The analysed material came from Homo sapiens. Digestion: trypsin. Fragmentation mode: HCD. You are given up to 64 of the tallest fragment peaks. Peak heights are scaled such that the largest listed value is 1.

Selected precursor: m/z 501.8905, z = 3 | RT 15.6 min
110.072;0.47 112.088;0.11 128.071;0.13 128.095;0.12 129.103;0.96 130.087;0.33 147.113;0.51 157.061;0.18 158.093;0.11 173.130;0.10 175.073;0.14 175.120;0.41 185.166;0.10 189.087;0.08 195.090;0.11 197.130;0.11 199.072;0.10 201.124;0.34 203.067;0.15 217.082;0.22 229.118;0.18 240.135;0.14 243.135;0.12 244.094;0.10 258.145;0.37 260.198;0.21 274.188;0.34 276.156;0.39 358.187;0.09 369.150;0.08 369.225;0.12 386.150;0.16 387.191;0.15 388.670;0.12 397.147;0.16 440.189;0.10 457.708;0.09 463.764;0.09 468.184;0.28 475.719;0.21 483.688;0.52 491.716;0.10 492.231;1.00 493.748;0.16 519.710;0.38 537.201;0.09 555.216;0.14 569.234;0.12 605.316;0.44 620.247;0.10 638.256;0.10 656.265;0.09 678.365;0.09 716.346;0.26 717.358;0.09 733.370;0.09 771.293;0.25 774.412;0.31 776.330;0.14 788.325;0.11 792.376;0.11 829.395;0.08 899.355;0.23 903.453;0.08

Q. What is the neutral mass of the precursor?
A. 1502.650 Da; that is (m/z − 1.00728) times 3.

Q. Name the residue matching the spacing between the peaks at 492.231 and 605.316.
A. Measured gap 113.085 versus residue mass 113.084: a match to leucine or isoleucine (L/I).

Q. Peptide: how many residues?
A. Number of residues: 14.

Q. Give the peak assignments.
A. 147.113 is y1 | 276.156 is y2 | 492.231 is y4 | 605.316 is y5 | 733.370 is y6 | 203.067 is b2 | 397.147 is b4 | 468.184 is b5 | 555.216 is b6 | 656.265 is b7 | 771.293 is b8 | 386.150 is b8(2+) | 899.355 is b9 | 129.103 is y1-18 | 130.087 is y1-17 | 258.145 is y2-18 | 387.191 is y3-18 | 716.346 is y6-17 | 358.187 is y6-18(2+) | 638.256 is b7-18 | 175.073 is a2 | 369.150 is a4 | 440.189 is a5 | 173.130 is int. LS-28 | 189.087 is int. ST | 195.090 is int. GH | 199.072 is int. TD-18 | 201.124 is int. LS | 217.082 is int. TD | 244.094 is int. DQ | 110.072 is immonium H

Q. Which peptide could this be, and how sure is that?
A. SN(deam)GHASTDQLSEEK 95%

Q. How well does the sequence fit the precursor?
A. Theoretical m/z = 501.8901, thus error = +0.8 ppm.